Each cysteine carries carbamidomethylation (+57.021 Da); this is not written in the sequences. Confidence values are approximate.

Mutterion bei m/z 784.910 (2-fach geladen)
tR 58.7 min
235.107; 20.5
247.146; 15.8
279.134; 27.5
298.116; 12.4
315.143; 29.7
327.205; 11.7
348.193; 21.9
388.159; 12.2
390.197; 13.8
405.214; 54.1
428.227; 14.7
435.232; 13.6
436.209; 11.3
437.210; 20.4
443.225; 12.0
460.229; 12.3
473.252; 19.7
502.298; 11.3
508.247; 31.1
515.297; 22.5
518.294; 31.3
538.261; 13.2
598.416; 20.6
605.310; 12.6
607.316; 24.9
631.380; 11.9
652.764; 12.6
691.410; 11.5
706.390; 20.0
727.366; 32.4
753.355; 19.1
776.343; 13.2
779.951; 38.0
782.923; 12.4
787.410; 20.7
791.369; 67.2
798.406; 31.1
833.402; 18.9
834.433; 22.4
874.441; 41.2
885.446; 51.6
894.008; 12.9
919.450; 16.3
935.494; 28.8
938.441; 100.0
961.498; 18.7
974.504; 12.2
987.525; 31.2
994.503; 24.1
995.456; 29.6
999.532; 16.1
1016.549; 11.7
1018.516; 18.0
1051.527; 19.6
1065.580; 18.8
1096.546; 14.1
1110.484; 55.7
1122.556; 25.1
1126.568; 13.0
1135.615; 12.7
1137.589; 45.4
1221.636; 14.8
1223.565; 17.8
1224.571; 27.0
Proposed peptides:
#1 YLQLIFPGSDLM[+15.9949]R | very likely, 90%
Cleavages seen: 5 of 12 | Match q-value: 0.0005 | Observed mass: 1567.805 Da
Annotated peaks:
235.107; 20.5 (unassigned)
247.146; 15.8 (unassigned)
279.134; 27.5 (unassigned)
298.116; 12.4 (unassigned)
315.143; 29.7 (unassigned)
327.205; 11.7 (unassigned)
348.193; 21.9 (unassigned)
388.159; 12.2 (unassigned)
390.197; 13.8 (unassigned)
405.214; 54.1 (b3)
428.227; 14.7 (unassigned)
435.232; 13.6 (y3)
436.209; 11.3 (unassigned)
437.210; 20.4 (unassigned)
443.225; 12.0 (unassigned)
460.229; 12.3 (unassigned)
473.252; 19.7 (unassigned)
502.298; 11.3 (unassigned)
508.247; 31.1 (unassigned)
515.297; 22.5 (unassigned)
518.294; 31.3 (b4)
538.261; 13.2 (unassigned)
598.416; 20.6 (unassigned)
605.310; 12.6 (unassigned)
607.316; 24.9 (unassigned)
631.380; 11.9 (b5)
652.764; 12.6 (unassigned)
691.410; 11.5 (unassigned)
706.390; 20.0 (unassigned)
727.366; 32.4 (unassigned)
753.355; 19.1 (unassigned)
776.343; 13.2 (unassigned)
779.951; 38.0 (unassigned)
782.923; 12.4 (unassigned)
787.410; 20.7 (unassigned)
791.369; 67.2 (y7)
798.406; 31.1 (unassigned)
833.402; 18.9 (unassigned)
834.433; 22.4 (unassigned)
874.441; 41.2 (y8-64)
885.446; 51.6 (unassigned)
894.008; 12.9 (unassigned)
919.450; 16.3 (unassigned)
935.494; 28.8 (unassigned)
938.441; 100.0 (y8)
961.498; 18.7 (unassigned)
974.504; 12.2 (unassigned)
987.525; 31.2 (y9-64)
994.503; 24.1 (unassigned)
995.456; 29.6 (unassigned)
999.532; 16.1 (unassigned)
1016.549; 11.7 (unassigned)
1018.516; 18.0 (unassigned)
1051.527; 19.6 (y9)
1065.580; 18.8 (unassigned)
1096.546; 14.1 (unassigned)
1110.484; 55.7 (unassigned)
1122.556; 25.1 (unassigned)
1126.568; 13.0 (unassigned)
1135.615; 12.7 (unassigned)
1137.589; 45.4 (unassigned)
1221.636; 14.8 (unassigned)
1223.565; 17.8 (unassigned)
1224.571; 27.0 (unassigned)

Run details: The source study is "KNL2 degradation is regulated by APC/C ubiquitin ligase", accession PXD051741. Source species: Arabidopsis thaliana. Conditions of this sample: extract: IgG bead affinity purification, in-gel tryptic digest. The protease here was trypsin. Instrument used: maXis.